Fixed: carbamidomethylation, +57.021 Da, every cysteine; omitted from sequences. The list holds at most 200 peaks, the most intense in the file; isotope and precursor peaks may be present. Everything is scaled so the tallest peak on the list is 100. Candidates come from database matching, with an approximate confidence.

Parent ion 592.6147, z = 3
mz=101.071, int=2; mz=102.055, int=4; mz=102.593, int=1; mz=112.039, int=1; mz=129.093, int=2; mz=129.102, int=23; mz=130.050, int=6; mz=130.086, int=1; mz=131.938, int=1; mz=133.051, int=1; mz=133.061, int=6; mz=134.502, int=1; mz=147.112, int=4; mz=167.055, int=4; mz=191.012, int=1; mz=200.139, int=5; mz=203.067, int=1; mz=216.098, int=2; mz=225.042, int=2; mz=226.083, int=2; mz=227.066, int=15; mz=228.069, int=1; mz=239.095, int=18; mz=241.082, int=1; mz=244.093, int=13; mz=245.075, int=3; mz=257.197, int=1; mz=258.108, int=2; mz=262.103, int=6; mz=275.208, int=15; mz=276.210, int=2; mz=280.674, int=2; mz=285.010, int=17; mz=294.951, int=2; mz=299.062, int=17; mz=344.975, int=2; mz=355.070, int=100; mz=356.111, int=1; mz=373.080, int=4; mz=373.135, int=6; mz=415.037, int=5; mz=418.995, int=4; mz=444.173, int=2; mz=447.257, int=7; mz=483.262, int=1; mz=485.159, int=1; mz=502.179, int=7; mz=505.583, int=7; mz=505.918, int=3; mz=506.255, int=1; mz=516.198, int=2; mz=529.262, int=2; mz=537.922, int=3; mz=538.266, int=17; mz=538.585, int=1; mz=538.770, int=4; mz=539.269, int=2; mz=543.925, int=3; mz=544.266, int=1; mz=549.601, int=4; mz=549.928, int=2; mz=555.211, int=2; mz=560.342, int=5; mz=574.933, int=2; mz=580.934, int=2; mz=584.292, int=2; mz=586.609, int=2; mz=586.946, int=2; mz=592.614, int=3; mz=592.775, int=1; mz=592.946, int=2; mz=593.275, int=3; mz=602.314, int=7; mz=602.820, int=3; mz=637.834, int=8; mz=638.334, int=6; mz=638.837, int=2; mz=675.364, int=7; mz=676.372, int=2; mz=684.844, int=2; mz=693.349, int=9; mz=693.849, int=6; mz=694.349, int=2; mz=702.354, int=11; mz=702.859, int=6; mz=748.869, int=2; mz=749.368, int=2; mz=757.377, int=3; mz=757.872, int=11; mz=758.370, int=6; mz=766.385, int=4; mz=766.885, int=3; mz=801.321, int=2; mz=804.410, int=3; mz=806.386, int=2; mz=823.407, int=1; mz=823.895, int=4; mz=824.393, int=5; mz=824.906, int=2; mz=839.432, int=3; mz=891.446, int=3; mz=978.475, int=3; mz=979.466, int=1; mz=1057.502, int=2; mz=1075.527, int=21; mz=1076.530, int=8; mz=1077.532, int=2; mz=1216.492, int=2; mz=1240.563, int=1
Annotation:
147.112 y1
275.208 y2
447.257 y4
560.342 y5
280.674 y5++
675.364 y6
804.410 y7
891.446 y8
978.475 y9
1075.527 y10
538.266 y10++
602.314 y11++
637.834 y12++
702.354 y13++
766.385 y14++
823.895 y15++
549.601 y15+++
130.050 b1
245.075 b2
373.135 b3
502.179 b4
1216.492 b11
129.102 y1-H2O
130.086 y1-NH3
257.197 y2-H2O
529.262 y10-H2O++
693.349 y13-H2O++
757.377 y14-H2O++
757.872 y14-NH3++
227.066 b2-H2O
356.111 b3-NH3
555.211 b5-H2O
102.055 a1
586.609 p-H2O+++
592.614 p+++
444.173 internal DQEA
516.198 internal PSSED
101.071 Q immonium
228.069 b2-H2O M+1
276.210 y2 M+1
538.770 y10++ M+1
539.269 y10++ M+2
586.946 p-H2O+++ M+1
592.946 p+++ M+1
593.275 p+++ M+2
602.820 y11++ M+1
638.334 y12++ M+1
638.837 y12++ M+2
676.372 y6 M+1
693.849 y13-H2O++ M+1
694.349 y13-H2O++ M+2
702.859 y13++ M+1
758.370 y14-NH3++ M+1
766.885 y14++ M+1
824.393 y15++ M+1
1076.530 y10 M+1
1077.532 y10 M+2
Call: [Acetyl]-SDQEAKPSSEDLGDKK (0.99)
Elemental formula: C72H118N20O32; Calculated mass: 1774.8221 Da; Mass error: +0.1 ppm; Explained intensity: 52%; Bonds covered: 14 of 15; Measured neutral mass: 1774.822 Da

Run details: The material is from Xenopus laevis. Replicating chromatin from Xenopus laevis egg extract was isolated in mid S-phase to test the role of DONSON in DNA replication. Extract was immunodepleted with control IgG or DONSON antibodies, and the chromatin proteome was analysed by mass spectrometry after gel fractionation. Experimental condition: material: egg extract replicating chromatin; fraction: band 07. Proteolytic enzyme: trypsin. These spectra were measured on Orbitrap Fusion Lumos.